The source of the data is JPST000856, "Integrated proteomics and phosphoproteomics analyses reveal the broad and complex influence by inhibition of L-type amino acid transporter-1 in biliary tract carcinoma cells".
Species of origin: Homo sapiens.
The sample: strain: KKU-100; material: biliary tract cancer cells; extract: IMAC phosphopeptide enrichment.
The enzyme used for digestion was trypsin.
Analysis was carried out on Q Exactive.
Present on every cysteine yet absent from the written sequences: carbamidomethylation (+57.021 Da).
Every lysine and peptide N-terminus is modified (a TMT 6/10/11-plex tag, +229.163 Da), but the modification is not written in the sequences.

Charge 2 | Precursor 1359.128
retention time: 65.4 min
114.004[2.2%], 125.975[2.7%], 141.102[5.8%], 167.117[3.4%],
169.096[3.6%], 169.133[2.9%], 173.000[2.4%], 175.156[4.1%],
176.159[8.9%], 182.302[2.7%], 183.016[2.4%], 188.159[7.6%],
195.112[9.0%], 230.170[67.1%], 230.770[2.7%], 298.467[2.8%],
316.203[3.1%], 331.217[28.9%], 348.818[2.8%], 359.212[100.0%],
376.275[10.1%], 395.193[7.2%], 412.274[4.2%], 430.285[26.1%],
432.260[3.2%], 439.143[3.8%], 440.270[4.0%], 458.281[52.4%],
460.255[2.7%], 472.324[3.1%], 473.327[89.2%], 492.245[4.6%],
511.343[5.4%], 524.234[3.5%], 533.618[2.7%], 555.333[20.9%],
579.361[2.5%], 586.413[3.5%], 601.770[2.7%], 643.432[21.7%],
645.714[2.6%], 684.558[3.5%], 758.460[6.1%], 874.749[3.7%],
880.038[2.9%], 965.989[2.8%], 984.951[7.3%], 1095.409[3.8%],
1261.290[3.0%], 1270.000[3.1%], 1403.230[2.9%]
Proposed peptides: {"EVPPPPAEES[Phospho]EEEDDDGLPK": 0.90}
Chemical formula: C108[13C]8H180N23[15N]2O47P; Explained intensity: 81%; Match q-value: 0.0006; Protein match: Anthrax toxin receptor 1 (ANTXR1, Q9H6X2); Measured neutral mass: 2716.241 Da; Order not shown by the fragments: P4-D15
Interpreted peaks: 376.275 y1, 473.327 y2, 586.413 y3, 643.432 y4, 758.460 y5, 359.212 b1, 458.281 b2, 555.333 b3, 440.270 b2-H2O, 331.217 a1, 430.285 a2, 141.102 int. PA-CO, 167.117 int. PP-CO, 169.096 int. PA, 195.112 int. PP, 395.193 int. PPAE, 460.255 int. PPPPA, 492.245 int. PPPAE, 524.234 int. PPAEE, 230.170 whole tag